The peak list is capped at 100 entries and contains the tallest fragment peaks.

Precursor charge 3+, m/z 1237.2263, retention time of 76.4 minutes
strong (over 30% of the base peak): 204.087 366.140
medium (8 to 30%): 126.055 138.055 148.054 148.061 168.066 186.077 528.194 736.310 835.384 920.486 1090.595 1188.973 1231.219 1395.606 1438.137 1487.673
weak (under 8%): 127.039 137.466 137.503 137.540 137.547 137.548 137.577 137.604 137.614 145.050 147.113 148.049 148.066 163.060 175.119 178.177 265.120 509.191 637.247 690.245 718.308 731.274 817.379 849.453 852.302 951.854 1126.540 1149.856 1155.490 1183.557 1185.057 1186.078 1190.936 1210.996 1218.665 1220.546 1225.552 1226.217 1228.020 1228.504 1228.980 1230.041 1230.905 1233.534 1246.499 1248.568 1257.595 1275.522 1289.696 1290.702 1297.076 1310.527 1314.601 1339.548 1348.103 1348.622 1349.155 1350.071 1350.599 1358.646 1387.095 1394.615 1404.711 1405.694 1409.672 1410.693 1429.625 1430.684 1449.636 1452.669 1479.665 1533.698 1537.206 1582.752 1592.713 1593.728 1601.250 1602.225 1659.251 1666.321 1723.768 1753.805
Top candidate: YTEDQVVSC(+57.02)DFNSNSHSSTFDAGAGIALNDNFVK, very high, 99%
Modifications: carbamidomethylation on C9 | Elemental formula: C158H233N43O59S | Theoretical neutral mass: 3708.6274 Da | Precursor mass error: +8.0 ppm | Matched intensity: 31% | Backbone bonds with an ion: 17 of 33
Annotated peaks: 147.113 y1, 265.120 b2, 509.191 b4, 637.247 b5, 718.308 b6-H2O, 736.310 b6, 817.379 b7-H2O, 835.384 b7, 849.453 y7, 920.486 y8, 1090.595 y10, 1126.540 y22 2+, 1183.557 y23 2+, 1210.996 b21 2+, 1218.665 y12, 1231.219 prec-H2O 3+, 1246.499 b22 2+, 1248.568 y24-NH3 2+, 1289.696 y13, 1290.702 y13 M+1, 1310.527 b24 2+, 1314.601 y25 2+, 1387.095 b26-NH3 2+, 1394.615 y26 2+, 1395.606 b26 2+, 1404.711 y14, 1429.625 y27-NH3 2+, 1438.137 y27 2+, 1487.673 b28 2+, 1537.206 y29 2+, 1592.713 y30-NH3 2+, 1601.250 y30 2+

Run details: Recorded for this sample: organism: Mus musculus; material: brain; treatment: sialidase. Proteins were cut into peptides with trypsin. Instrument and fragmentation method: Orbitrap Fusion Lumos, HCD.